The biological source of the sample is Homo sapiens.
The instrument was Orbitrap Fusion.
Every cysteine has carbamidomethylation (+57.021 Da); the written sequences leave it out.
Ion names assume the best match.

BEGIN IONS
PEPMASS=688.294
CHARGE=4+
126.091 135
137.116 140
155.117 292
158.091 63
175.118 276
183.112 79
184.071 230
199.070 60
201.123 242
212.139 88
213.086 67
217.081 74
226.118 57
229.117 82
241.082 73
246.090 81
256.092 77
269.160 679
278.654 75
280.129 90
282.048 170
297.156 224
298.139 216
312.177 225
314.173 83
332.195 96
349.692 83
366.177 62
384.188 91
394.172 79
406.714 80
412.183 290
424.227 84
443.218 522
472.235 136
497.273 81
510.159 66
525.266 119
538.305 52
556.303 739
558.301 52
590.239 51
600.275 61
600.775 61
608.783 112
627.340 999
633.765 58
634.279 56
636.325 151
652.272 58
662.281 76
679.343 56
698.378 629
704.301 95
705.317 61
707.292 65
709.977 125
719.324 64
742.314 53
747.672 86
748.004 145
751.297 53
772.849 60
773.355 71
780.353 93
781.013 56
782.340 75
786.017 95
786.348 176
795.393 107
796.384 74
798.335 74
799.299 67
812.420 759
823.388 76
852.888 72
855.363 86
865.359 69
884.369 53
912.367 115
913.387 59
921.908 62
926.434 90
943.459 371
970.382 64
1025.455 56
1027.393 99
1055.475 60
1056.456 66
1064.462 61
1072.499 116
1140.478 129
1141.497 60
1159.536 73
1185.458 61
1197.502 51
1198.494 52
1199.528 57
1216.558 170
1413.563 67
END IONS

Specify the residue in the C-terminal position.
That is arginine (R).

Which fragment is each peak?
158.091 → y1-NH3
175.118 → y1
184.071 → b3-H3PO4
199.070 → internal-SE-H2O
201.123 → internal-LD-CO
217.081 → internal-SE
229.117 → internal-LD
246.090 → internal-MN
278.654 → y4(2+)
282.048 → b3
297.156 → b4-H3PO4
312.177 → y2
314.173 → y5(2+)
349.692 → y6(2+)
406.714 → y7(2+)
412.183 → b5-H3PO4
443.218 → y3
472.235 → y8(2+)
510.159 → b5
525.266 → b6-H3PO4
556.303 → y4
600.275 → y11-NH3(2+)
600.775 → y11-NH3(2+) M+1
608.783 → y11(2+)
627.340 → y5
633.765 → b13-H3PO4(2+)
662.281 → b14-H3PO4(2+)
698.378 → y6
709.977 → y20(3+)
747.672 → y21(3+)
748.004 → y21(3+) M+1
786.017 → y22(3+)
786.348 → y22(3+) M+1
795.393 → y7-NH3
796.384 → y7-NH3 M+1
812.420 → y7
852.888 → y16(2+)
855.363 → b18-H3PO4(2+)
926.434 → y8-NH3
943.459 → y8
1055.475 → y9-NH3
1064.462 → y20(2+)
1072.499 → y9
1159.536 → y10
1199.528 → y11-NH3
1216.558 → y11

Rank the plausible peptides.
GGS(ph)LDINDGHCGTGLGSEMNAALMHR (99%)

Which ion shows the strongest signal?
The identity of the m/z 627.340 peak is y5: the last 5 residues (ALMHR), charge 1+.

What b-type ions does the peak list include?
b3 and b5.

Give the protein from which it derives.
GRB2-related adapter protein 2 (GRAP2, O75791), residues 234 to 259.

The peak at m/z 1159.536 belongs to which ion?
The peak at m/z 1159.536 is assigned to y10, which represents the last 10 residues (SEMNAALMHR), charge 1+.